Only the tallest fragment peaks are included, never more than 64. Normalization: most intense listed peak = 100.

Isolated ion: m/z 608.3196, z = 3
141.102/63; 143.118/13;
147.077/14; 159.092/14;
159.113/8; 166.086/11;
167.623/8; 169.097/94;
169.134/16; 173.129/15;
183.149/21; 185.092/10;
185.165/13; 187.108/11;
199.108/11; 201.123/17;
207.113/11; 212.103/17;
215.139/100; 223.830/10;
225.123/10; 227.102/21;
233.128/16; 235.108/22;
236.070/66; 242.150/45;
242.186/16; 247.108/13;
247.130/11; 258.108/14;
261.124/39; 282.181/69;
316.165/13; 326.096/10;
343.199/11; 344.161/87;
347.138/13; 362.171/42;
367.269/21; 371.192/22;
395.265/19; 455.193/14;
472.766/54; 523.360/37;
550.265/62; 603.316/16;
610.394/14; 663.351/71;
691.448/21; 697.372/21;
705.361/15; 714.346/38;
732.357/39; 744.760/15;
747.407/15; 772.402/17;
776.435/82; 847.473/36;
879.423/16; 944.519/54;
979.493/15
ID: IQEPYTFPAILKSVC(+57.02)G
Confidence in the match: 99%
PTMs: carbamidomethylation on C15
Chemical formula: C84H131N19O24S
Theoretical neutral mass: 1821.9335 Da
Matched intensity: 53%
Bond coverage: 9 of 15
Taxon: Mus musculus
Order not shown by the fragments: I1-Q2, P4-T6, K12-V14, C15-G16
Assignments: y2 = 236.070, y5 = 550.265, y6 = 663.351, y7 = 776.435, y8 = 847.473, y9 = 944.519, y9^2 = 472.766, b2 = 242.150, b3 = 371.192, b6 = 732.357, b7 = 879.423, b2-NH3 = 225.123, b6-H2O = 714.346, a3 = 343.199, internal PAI = 282.181, internal FPA = 316.165, internal PYT-H2O = 344.161, internal SVC(+57.02) = 347.138, internal PYT = 362.171, internal PAIL = 395.265, internal PAILK = 523.360, internal PAILKS = 610.394

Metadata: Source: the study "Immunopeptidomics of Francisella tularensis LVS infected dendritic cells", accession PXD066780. The experiment did not involve protease digestion of the sample. Source instrument: Q Exactive.